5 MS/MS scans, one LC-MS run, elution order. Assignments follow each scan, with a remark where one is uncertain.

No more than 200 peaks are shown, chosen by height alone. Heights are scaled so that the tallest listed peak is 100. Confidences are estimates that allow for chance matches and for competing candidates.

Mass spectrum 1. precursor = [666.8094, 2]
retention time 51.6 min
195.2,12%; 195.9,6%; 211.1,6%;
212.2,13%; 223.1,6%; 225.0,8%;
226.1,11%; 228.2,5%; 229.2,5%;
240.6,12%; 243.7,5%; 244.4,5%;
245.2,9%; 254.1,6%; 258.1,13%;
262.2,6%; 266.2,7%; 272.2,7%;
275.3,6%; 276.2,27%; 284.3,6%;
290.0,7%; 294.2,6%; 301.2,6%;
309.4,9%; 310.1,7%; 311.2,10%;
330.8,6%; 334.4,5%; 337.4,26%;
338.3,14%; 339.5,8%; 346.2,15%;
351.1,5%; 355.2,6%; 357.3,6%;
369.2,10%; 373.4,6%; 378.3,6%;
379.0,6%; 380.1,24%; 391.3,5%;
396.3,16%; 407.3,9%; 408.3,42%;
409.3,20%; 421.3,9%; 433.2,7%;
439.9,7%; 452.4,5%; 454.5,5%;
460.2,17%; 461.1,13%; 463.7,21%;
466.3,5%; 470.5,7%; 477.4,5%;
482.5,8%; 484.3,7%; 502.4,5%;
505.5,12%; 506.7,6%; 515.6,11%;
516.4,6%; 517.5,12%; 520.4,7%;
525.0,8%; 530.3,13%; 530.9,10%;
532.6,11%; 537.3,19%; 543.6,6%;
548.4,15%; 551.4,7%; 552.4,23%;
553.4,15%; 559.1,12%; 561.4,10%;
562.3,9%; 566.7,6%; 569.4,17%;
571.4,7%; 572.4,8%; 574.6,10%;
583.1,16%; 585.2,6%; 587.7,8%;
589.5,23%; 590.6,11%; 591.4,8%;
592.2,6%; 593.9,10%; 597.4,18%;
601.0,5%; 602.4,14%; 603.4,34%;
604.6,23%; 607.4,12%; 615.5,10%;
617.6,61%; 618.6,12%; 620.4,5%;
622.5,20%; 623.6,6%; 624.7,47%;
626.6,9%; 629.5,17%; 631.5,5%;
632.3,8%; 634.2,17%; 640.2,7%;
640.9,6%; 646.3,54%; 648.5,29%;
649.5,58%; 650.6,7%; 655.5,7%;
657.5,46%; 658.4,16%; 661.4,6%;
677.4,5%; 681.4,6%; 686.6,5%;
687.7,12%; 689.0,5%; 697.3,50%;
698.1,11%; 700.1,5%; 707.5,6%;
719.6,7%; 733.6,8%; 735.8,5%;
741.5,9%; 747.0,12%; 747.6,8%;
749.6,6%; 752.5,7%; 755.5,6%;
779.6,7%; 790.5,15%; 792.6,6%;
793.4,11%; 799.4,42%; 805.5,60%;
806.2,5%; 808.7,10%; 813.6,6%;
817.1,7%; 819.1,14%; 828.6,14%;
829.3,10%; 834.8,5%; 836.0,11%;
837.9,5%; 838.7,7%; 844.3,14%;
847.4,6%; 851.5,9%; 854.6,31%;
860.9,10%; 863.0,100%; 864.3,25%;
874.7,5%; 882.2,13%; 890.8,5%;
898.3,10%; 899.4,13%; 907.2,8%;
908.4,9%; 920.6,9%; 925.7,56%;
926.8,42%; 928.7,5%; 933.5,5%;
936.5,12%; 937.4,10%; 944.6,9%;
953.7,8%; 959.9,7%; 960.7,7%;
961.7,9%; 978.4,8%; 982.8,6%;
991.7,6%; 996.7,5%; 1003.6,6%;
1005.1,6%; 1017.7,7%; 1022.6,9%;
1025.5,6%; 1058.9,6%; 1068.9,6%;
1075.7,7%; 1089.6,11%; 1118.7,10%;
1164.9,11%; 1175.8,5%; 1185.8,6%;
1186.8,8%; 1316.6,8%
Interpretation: unassigned
Precursor neutral mass: 1331.604 Da

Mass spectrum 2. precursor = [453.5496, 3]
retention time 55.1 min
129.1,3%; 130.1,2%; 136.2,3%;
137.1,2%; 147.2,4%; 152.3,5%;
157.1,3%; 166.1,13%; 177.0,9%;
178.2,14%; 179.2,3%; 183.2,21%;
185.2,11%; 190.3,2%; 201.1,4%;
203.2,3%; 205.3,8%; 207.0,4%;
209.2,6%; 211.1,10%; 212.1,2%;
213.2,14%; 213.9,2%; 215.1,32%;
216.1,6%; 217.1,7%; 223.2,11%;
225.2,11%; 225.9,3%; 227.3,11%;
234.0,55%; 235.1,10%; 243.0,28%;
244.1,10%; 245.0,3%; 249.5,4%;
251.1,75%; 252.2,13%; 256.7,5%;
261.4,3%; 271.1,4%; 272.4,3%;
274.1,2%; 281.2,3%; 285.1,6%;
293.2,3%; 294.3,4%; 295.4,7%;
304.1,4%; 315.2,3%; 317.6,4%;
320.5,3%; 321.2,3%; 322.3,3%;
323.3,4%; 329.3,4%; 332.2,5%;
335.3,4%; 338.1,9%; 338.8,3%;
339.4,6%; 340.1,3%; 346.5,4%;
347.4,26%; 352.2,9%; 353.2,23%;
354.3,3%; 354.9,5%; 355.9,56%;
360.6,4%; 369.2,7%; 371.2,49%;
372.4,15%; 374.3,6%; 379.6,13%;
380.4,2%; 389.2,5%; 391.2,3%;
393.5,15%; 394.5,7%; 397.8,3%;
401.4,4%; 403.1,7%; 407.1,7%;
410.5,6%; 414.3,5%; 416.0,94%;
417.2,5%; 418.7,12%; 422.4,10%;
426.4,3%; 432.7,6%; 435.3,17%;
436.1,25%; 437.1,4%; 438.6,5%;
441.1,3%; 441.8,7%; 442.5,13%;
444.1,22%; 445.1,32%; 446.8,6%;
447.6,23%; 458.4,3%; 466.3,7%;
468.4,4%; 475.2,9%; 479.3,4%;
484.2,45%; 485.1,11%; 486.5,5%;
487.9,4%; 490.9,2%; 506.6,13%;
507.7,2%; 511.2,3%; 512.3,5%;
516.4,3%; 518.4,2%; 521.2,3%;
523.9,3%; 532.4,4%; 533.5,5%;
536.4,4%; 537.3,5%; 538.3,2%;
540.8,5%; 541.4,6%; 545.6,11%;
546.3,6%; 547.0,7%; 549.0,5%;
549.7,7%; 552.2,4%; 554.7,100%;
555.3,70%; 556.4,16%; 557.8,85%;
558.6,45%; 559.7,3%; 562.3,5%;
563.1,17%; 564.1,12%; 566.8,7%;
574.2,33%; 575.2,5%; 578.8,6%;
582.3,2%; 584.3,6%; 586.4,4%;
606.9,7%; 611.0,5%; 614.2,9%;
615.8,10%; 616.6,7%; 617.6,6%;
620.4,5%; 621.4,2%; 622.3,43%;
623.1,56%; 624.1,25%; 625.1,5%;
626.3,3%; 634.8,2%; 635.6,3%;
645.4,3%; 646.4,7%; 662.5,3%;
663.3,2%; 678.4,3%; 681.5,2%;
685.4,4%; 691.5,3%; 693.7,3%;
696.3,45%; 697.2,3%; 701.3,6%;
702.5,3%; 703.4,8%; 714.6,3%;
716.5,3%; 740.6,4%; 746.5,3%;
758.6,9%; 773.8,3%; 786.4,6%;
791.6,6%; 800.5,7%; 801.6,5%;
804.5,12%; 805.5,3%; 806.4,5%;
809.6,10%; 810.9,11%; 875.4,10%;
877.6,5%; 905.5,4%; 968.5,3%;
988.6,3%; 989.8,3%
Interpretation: KNIEQMDTDHK
Probability correct: 70%
Precursor neutral mass: 1357.627 Da
Marked peaks:
* 147.2 = y1
* 615.8 = y10 2+
* 225.2 = b2-H2O
* 338.1 = b3-H2O
* 215.1 = a2
* 243.0 = b2 or b4 2+
* 447.6 = p-H2O 3+

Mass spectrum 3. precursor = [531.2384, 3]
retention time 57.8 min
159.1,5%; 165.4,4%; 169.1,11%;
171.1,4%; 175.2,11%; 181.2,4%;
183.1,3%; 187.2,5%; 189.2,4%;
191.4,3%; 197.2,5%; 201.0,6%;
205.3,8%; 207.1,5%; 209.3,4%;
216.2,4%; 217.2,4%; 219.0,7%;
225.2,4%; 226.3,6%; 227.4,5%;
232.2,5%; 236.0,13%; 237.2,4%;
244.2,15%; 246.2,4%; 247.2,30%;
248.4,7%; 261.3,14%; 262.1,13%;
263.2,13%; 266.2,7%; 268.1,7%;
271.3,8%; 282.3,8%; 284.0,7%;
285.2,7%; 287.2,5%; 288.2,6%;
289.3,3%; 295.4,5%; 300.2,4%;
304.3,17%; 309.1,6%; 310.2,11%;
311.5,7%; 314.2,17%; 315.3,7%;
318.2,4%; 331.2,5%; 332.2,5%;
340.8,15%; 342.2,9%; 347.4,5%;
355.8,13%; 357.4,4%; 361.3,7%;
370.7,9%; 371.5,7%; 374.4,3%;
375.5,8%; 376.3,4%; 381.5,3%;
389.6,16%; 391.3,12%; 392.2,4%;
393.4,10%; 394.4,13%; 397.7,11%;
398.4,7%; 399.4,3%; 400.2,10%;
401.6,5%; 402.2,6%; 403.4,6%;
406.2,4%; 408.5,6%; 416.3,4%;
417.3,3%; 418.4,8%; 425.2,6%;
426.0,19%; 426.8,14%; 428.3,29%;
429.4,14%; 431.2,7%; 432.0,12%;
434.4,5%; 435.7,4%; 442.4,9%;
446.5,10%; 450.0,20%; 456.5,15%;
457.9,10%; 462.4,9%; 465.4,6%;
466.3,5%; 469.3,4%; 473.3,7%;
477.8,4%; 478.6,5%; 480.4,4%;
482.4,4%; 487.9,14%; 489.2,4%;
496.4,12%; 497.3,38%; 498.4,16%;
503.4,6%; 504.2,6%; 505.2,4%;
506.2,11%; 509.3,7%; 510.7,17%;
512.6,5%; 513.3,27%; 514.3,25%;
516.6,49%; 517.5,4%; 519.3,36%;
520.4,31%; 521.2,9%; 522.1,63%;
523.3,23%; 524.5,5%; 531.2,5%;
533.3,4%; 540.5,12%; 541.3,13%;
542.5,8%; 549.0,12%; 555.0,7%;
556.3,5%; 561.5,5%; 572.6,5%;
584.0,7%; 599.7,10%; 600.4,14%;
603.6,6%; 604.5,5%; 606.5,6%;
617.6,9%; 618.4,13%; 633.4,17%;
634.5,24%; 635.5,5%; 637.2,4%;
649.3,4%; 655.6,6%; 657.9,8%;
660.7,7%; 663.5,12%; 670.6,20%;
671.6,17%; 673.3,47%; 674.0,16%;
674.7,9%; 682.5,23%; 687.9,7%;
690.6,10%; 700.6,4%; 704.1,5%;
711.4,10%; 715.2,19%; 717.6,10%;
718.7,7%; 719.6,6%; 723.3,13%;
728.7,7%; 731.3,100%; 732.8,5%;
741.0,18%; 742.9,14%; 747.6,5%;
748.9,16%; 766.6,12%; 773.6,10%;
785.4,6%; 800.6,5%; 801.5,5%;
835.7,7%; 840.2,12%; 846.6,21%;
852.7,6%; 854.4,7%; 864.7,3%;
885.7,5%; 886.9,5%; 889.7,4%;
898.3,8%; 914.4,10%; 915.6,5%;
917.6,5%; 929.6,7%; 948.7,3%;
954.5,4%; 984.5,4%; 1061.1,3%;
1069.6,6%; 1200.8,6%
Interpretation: KHAVGDDAQFEM[Oxidation]DI
Probability correct: 99%
Theoretical neutral mass: 1590.6984 Da; Mass error: -3.2 ppm; Bonds covered: 8 of 13; Precursor neutral mass: 1590.693 Da
Marked peaks:
* 247.2 = y2
* 394.4 = y3
* 984.5 = y8
* 266.2 = b2
* 723.3 = b7
* 397.7 = b8 2+
* 1069.6 = b10
* 673.3 = b12 2+
* 731.3 = b13 2+
* 418.4 = b4-H2O

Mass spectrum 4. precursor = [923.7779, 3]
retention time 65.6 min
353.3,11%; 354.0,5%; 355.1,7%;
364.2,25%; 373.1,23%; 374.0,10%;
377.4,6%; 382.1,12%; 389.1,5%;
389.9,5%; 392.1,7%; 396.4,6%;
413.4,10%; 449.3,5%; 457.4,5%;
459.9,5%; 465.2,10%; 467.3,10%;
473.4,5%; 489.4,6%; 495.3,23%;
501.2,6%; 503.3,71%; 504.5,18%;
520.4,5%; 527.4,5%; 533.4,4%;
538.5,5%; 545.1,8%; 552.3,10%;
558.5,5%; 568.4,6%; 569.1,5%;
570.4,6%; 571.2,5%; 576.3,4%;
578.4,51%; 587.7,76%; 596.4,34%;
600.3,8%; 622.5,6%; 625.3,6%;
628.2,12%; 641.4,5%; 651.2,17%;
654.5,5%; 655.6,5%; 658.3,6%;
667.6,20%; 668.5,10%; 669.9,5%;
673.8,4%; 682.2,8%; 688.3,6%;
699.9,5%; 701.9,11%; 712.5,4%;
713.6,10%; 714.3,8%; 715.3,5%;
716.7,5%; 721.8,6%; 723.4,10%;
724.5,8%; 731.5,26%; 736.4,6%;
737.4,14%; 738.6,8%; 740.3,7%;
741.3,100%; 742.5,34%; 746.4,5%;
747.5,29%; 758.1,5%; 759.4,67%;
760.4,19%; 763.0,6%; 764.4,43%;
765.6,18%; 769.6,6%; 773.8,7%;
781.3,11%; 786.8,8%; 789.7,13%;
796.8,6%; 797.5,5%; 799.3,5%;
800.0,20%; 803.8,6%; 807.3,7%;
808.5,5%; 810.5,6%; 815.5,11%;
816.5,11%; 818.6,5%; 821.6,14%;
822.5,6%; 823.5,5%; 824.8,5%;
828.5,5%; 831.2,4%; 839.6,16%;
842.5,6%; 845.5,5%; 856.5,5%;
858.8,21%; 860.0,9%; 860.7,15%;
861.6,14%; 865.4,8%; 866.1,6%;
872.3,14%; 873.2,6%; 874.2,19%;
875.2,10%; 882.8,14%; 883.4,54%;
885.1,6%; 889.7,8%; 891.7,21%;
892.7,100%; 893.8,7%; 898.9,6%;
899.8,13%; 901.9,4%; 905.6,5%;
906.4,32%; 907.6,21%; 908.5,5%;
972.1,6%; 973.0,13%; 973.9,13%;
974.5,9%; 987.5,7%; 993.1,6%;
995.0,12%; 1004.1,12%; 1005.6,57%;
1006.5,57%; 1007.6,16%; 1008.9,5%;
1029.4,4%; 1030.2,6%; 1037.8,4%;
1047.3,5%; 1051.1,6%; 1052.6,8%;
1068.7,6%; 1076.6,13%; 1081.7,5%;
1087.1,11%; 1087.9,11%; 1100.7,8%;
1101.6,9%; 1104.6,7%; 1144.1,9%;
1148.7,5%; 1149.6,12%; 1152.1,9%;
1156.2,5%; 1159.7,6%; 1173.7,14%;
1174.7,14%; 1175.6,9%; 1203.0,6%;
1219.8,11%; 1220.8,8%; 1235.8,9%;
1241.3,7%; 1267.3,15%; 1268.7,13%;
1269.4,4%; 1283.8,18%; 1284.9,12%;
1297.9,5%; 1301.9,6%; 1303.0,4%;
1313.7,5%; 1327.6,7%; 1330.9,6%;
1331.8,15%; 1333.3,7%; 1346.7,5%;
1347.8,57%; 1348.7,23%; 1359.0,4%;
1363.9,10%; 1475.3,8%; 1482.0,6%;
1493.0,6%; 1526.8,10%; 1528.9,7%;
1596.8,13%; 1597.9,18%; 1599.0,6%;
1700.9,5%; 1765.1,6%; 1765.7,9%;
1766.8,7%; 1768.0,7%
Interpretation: SFSM[Oxidation]QDLTTIRGDGAPAPSGPPPPGSGR
Probability correct: 90%
Theoretical neutral mass: 2768.3188 Da; Mass error: -2.5 ppm; Bonds covered: 14 of 27; Precursor neutral mass: 2768.312 Da
Marked peaks:
* 473.4 = y5
* 570.4 = y6
* 667.6 = y7
* 764.4 = y8
* 821.6 = y9
* 1005.6 = y11
* 503.3 = y11 2+
* 1076.6 = y12
* 1173.7 = y13
* 587.7 = y13 2+
* 737.4 = y17 2+
* 815.5 = y18 2+
* 872.3 = y19 2+
* 973.0 = y21 2+
* 1087.1 = y23 2+
* 712.5 = b6
* 1596.8 = b15
* 1100.7 = b22 2+
* 552.3 = y6-H2O
* 747.5 = y8-NH3
* 874.2 = b17-H2O 2+
* 668.5 = y7 isotope
* 765.6 = y8 isotope
* 822.5 = y9 isotope

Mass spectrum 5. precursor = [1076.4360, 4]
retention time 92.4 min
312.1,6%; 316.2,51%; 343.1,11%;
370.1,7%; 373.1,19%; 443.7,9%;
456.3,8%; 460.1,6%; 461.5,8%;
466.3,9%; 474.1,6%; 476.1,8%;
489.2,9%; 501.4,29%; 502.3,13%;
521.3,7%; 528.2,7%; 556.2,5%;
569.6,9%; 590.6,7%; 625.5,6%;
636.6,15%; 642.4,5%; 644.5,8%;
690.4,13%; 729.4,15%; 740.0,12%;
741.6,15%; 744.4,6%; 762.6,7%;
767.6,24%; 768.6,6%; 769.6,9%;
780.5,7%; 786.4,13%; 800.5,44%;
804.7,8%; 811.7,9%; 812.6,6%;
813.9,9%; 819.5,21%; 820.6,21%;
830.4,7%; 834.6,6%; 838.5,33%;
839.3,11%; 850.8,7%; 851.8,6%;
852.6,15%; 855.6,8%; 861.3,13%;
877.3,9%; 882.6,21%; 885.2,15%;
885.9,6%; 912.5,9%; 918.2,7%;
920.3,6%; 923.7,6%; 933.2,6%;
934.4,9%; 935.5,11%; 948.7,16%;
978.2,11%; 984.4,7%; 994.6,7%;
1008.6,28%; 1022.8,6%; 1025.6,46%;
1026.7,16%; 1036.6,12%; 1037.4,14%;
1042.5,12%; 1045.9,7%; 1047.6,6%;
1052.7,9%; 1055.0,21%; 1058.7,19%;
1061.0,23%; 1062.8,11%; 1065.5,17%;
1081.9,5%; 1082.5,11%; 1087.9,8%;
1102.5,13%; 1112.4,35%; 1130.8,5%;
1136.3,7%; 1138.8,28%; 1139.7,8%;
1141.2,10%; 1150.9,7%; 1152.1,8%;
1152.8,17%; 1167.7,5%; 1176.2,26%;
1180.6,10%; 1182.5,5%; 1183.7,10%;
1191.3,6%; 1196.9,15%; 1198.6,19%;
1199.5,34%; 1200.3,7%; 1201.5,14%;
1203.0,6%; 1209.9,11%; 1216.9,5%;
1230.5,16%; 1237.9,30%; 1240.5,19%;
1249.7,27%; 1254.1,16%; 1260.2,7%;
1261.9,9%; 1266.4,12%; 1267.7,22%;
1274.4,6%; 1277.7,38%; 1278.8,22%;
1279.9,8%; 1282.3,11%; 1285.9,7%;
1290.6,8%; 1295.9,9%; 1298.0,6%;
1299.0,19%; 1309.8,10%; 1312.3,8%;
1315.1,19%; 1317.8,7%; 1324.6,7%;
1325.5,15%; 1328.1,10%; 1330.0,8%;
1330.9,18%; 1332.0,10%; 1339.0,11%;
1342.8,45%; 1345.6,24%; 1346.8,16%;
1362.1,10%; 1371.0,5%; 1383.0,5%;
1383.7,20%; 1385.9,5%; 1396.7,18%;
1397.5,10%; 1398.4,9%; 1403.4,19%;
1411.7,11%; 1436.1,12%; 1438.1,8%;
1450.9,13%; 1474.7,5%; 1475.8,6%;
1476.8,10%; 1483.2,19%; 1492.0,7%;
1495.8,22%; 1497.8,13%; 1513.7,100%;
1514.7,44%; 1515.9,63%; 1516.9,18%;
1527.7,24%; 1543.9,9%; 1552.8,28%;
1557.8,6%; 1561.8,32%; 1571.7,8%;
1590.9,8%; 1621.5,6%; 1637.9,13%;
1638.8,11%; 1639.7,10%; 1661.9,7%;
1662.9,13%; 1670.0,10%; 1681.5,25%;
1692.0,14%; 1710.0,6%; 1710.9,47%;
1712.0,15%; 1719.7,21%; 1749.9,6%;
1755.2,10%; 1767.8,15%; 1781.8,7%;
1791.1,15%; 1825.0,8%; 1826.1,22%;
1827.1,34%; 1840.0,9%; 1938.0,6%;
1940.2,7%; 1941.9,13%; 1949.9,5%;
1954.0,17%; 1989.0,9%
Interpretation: NEEGAPQEGILEDM[Oxidation]PVDPDNEAYEMPSEEGYQDYEPEA
Probability correct: 35%
Other contenders: NEEGAPQEGILEDMPVDPDNEAYEM[Oxidation]PSEEGYQDYEPEA, probability 25%
Precursor neutral mass: 4301.715 Da
Marked peaks under the best match:
* 316.2 = y3
* 1513.7 = y13
* 501.4 = b5
* 855.6 = b8
* 912.5 = b9
* 1025.6 = b10
* 1138.8 = b11
* 1267.7 = b12
* 1938.0 = b18
* 1791.1 = b32 2+
* 838.5 = b8-NH3
* 1249.7 = b12-H2O
* 502.3 = b5 isotope
* 1026.7 = b10 isotope
* 1139.7 = b11 isotope
* 1514.7 = y13 isotope

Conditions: The biological material was derived from Homo sapiens. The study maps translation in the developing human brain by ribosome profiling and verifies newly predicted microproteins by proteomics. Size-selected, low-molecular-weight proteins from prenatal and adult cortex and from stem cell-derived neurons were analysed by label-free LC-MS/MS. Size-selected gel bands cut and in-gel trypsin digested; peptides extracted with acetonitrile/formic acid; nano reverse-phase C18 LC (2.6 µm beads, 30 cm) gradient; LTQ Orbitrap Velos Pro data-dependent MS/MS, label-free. The peptides result from digestion with trypsin. Instrument: LTQ Orbitrap Velos, CID. MS2 resolution: low (0.5 m/z tolerance).